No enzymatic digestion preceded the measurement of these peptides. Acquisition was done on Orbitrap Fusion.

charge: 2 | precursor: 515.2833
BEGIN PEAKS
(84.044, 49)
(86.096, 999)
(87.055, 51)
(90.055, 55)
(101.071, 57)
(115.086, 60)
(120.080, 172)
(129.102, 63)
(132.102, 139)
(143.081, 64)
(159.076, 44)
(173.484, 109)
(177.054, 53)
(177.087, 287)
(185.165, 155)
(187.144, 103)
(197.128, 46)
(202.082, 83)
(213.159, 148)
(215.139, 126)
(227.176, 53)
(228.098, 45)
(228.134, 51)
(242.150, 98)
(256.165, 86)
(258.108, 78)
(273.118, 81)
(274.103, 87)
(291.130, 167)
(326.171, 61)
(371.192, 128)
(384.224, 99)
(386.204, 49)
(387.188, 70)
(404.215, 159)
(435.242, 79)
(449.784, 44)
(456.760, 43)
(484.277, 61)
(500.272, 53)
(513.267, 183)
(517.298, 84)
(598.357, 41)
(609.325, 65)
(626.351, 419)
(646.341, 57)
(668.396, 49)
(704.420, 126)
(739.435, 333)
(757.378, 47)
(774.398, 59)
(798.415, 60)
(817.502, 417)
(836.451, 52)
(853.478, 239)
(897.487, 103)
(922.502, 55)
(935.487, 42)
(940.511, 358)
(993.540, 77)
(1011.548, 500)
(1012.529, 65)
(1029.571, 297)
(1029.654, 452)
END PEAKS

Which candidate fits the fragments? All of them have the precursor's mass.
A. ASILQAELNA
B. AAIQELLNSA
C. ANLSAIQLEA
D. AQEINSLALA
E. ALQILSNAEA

The answer is B.

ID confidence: 99%
Fragment matches:
imm. E-H2O	84.044
imm. L/I	86.096
imm. N	87.055
y1+	90.055
imm. Q	101.071
a2+	115.086
b2+	143.081
y2-H2O+	159.076
y2+	177.087
NS internal	202.082
LL internal	227.176
LN internal	228.134
IQ internal	242.150
b3+	256.165
QE internal	258.108
y3-H2O+	273.118
y3-NH3+	274.103
y3+	291.130
IQE internal	371.192
b4+	384.224
y4-H2O+	386.204
y4-NH3+	387.188
y4+	404.215
IQEL internal	484.277
y5-NH3+	500.272
b5+	513.267
y5+	517.298
a6+	598.357
b6-NH3+	609.325
b6+	626.351
y6+	646.341
b7+	739.435
y7-NH3+	757.378
y7+	774.398
b8-NH3+	836.451
b8+	853.478
b9-H2O+	922.502
b9+	940.511